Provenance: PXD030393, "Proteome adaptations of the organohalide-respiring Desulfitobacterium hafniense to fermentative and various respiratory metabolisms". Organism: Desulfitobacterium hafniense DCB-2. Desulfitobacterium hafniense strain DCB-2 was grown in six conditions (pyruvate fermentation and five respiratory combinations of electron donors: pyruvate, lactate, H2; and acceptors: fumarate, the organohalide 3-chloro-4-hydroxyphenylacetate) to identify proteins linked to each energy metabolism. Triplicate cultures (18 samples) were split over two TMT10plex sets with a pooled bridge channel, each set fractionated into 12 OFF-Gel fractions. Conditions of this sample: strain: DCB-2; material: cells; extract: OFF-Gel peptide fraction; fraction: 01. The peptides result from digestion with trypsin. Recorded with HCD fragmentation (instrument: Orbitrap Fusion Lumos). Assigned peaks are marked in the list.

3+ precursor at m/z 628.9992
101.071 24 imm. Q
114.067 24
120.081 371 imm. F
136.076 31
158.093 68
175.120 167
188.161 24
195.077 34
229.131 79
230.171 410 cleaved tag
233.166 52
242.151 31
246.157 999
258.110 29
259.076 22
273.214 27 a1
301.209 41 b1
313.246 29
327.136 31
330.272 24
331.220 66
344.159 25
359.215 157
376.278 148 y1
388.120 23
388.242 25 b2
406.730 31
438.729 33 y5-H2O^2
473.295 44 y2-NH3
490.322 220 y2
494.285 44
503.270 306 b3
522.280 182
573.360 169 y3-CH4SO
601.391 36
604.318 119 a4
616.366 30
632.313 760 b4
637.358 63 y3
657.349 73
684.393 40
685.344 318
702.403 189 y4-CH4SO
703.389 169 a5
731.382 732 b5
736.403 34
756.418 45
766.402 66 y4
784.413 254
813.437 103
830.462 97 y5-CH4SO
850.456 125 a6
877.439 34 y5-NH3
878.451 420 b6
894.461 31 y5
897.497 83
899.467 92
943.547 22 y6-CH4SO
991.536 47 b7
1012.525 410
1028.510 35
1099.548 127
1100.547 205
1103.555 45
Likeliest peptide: [+229.1629]-ASDEVFIQEM[+15.9949]NK[+229.1629], probability 0.99
PTMs: a TMT 6/10/11-plex tag on the N-terminus, oxidation on M10 and a TMT 6/10/11-plex tag on K12 | Elemental formula: C76[13C]8H135N17[15N]2O27S | Monoisotopic mass: 1883.9705 Da | Precursor error: +2.8 ppm | Matched intensity: 53% | Bonds covered: 11 of 11 | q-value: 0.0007 | Neutral mass: 1883.976 Da | Residues the ladder does not order: none
Likely co-fragmented peptide: [+229.1629]-EYYVLDAR, charge 2, m/z 629.34; its peaks: y1 175.120, y2 246.157, b2 522.280, b3 685.344, y6 736.403, b4 784.413, b5 897.497, y7 899.467, b6 1012.525